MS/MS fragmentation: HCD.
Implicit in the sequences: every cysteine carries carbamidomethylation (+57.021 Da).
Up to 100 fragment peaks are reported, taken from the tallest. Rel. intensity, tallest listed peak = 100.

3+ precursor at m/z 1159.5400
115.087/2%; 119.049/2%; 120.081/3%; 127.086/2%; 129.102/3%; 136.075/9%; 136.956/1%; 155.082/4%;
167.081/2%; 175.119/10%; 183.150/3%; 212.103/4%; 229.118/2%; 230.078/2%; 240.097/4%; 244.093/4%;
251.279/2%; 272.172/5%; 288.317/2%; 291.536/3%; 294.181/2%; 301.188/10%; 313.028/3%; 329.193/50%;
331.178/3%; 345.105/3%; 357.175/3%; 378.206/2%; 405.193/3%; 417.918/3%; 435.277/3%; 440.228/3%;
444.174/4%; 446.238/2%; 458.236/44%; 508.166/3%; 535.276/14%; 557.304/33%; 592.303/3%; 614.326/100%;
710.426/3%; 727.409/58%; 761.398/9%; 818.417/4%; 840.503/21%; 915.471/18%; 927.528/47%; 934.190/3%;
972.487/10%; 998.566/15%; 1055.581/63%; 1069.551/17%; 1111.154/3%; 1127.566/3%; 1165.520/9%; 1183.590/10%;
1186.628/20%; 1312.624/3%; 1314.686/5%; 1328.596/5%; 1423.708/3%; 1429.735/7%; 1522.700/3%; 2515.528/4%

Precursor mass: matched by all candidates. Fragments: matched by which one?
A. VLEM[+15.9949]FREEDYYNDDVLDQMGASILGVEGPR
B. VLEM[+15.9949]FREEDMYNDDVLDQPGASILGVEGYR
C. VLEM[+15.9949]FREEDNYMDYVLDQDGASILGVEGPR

A, which is VLEM[+15.9949]FREEDYYNDDVLDQMGASILGVEGPR.

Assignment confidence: 98%
Ions assigned: 614.326 is y6; 1055.581 is y11; 727.409 is y7; 329.193 is y3; 927.528 is y9; 458.236 is y4; 557.304 is y5; 840.503 is y8; 1186.628 is y12; 998.566 is y10; 175.119 is y1; 136.075 is imm Y; 1165.520 is b9; 1328.596 is b10; 272.172 is y2; 1314.686 is y13; 155.082 is int GP; 444.174 is int NDDV; 244.093 is int DQ; 120.081 is imm F; 357.175 is int LDQ; 345.105 is int NDD; 508.166 is int YNDD; 440.228 is y4-H2O; 127.086 is int GP-CO; 229.118 is int LD; 230.078 is int ND